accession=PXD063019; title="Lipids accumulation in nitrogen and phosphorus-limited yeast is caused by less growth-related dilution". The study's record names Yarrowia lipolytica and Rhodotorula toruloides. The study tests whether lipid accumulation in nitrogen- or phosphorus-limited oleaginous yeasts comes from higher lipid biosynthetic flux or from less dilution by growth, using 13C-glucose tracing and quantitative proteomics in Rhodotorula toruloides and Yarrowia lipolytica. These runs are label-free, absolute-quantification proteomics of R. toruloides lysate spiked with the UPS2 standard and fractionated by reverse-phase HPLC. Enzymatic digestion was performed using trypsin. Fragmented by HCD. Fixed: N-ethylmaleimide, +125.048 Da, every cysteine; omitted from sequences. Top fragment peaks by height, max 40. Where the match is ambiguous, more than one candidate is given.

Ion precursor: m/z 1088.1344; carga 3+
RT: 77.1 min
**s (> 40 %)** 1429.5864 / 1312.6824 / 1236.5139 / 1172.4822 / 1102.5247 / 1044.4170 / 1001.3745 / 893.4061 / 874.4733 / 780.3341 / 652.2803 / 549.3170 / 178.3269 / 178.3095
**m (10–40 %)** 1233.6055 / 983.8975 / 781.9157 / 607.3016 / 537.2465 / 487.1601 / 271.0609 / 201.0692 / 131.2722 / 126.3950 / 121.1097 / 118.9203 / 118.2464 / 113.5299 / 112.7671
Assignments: 537.2465 [y4]; 549.3170 [b5]; 652.2803 [y5]; 780.3341 [y6]; 874.4733 [b8]; 893.4061 [y7]; 1102.5247 [b9]; 1236.5139 [y9]; 1312.6824 [b11]
Proposed sequence: LLANHPLDCPICDQGGECDLQDQSM(+15.99)R [90%]
Modifications: oxidation on M25
Molecular formula: C134H208N38O49S4
Monoisotopic mass: 3261.3835 Da
Matched intensity: 47%
Backbone bonds with an ion: 9 of 25